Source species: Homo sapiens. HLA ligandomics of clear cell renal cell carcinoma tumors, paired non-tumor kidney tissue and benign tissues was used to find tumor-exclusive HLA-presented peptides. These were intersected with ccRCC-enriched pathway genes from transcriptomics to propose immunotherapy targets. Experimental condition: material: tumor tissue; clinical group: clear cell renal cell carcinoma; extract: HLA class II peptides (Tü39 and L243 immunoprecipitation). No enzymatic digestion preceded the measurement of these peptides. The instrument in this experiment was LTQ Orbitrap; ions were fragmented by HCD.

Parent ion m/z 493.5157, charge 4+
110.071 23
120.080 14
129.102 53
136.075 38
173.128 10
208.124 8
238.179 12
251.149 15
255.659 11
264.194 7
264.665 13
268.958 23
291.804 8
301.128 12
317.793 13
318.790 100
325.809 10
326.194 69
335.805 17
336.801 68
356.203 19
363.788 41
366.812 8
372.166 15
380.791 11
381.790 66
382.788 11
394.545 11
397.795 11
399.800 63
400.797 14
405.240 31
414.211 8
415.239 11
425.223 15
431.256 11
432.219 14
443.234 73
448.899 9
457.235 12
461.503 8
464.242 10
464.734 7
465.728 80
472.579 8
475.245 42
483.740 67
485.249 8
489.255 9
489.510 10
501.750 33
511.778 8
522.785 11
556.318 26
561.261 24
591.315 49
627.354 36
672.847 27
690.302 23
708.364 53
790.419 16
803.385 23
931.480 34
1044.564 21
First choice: RAQSIAYHLKIEEQRE, near certain, 99%
Molecular formula: C85H139N27O27
Calculated mass: 1970.0334 Da
Bonds covered: 11 of 15
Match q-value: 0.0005
Taxon: Homo sapiens
Measured neutral mass: 1970.034 Da
Residues whose order the peaks leave open: R1-Q3, Q14-E16
Fragment assignments:
110.071 23 Imm-H
120.080 14 ?
129.102 53 ?
136.075 38 Imm-Y
173.128 10 ?
208.124 8 ?
238.179 12 ?
251.149 15 ?
255.659 11 ?
264.194 7 ?
264.665 13 ?
268.958 23 ?
291.804 8 ?
301.128 12 ?
317.793 13 ?
318.790 100 ?
325.809 10 ?
326.194 69 ?
335.805 17 ?
336.801 68 ?
356.203 19 b3
363.788 41 ?
366.812 8 ?
372.166 15 internal AYH
380.791 11 ?
381.790 66 ?
382.788 11 ?
394.545 11 y9 3+
397.795 11 ?
399.800 63 ?
400.797 14 ?
405.240 31 ?
414.211 8 y3-H2O
415.239 11 a4
425.223 15 b4-H2O
431.256 11 ?
432.219 14 y3
443.234 73 b4
448.899 9 y10 3+
457.235 12 y7-H2O 2+
461.503 8 ?
464.242 10 b8 2+
464.734 7 ?
465.728 80 ?
472.579 8 y11 3+
475.245 42 ?
483.740 67 ?
485.249 8 internal IAYH
489.255 9 parent-NH3 4+
489.510 10 parent-NH3 4+ 13C
501.750 33 ?
511.778 8 b9-H2O 2+
522.785 11 y8 2+
556.318 26 b5
561.261 24 y4
591.315 49 y9 2+
627.354 36 b6
672.847 27 y10 2+
690.302 23 y5
708.364 53 y11 2+
790.419 16 b7
803.385 23 y6
931.480 34 y7
1044.564 21 y8